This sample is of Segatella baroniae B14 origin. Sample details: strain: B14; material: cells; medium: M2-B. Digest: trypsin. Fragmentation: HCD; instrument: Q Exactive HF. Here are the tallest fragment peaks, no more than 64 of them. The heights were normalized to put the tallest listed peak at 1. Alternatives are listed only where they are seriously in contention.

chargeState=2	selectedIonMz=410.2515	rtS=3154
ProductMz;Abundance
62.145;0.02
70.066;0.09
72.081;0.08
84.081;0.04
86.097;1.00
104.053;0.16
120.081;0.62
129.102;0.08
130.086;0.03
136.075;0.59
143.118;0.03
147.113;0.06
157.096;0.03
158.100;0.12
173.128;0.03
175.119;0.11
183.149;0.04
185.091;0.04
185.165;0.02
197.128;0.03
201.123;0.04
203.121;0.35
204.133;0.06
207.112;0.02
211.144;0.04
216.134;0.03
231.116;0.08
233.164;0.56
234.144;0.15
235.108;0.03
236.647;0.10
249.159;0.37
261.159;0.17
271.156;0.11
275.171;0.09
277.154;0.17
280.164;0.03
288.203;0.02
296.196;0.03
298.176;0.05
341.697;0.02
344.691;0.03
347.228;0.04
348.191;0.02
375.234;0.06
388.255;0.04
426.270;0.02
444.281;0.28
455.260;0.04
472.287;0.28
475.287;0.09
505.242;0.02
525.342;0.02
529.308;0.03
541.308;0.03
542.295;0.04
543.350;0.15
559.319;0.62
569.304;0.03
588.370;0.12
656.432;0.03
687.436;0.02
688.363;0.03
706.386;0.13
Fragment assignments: y1 147.113 | y2 234.144 | y3 347.228 | y4 444.281 | y5 543.350 | y6 656.432 | b2 277.154 | y1-H2O 129.102 | y1-NH3 130.086 | y2-H2O 216.134 | y4-H2O 426.270 | y5-H2O 525.342 | b4-H2O 455.260 | a2 249.159 | int PLS-H2O 280.164 | int PLS 298.176 | immonium P 70.066 | immonium V 72.081 | immonium K-NH3 84.081 | immonium L/I 86.097 | immonium Y 136.075
What it could be:
- YLVPLSK [0.99]
Monoisotopic mass: 818.4902 Da
Error: -2.1 ppm
Intensity explained: 42%
Bond coverage: 6 of 6
Protein match: DNA-directed RNA polymerase subunit beta' (rpoC, D8E067)
Residues: 1193-1199
Observed mass: 818.488 Da